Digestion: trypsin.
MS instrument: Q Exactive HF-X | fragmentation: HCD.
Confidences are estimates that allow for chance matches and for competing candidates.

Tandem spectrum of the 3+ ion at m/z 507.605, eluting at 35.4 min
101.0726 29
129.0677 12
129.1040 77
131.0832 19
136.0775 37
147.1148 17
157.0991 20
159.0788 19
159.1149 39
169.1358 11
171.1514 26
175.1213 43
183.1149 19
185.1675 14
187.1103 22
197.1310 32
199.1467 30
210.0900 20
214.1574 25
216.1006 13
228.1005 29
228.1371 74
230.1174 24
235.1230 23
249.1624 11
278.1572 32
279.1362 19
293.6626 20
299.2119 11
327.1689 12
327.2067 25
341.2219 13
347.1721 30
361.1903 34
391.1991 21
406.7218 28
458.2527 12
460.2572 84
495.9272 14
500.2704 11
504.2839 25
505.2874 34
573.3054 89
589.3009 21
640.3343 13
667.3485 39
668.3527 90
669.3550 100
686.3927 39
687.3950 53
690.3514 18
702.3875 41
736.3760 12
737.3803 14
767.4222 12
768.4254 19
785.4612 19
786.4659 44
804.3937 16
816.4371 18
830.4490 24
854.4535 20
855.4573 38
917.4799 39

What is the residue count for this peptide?
Residue count: 13.

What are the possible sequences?
QLPHQLNTEVGER (prob. 0.99)

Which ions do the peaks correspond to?
175.1213 (y1), 361.1903 (y3), 460.2572 (y4), 589.3009 (y5), 690.3514 (y6), 804.3937 (y7), 917.4799 (y8), 640.3343 (y11++), 458.2527 (b4-H2O), 293.6626 (b5-H2O++), 101.0726 (a1), 214.1574 (a2)

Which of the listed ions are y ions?
y1, y3, y4, y5, y6, y7, y8 and y11.

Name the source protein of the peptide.
Multidrug resistance ABC transporter ATP-binding and permease protein (KII88_03685, A0AB35FY69, Leuconostoc gelidum), residues 482 to 494 (shared; other genes: 2).

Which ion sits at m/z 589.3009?
The m/z 589.3009 peak is y5, meaning the last 5 residues (EVGER), charge 1+.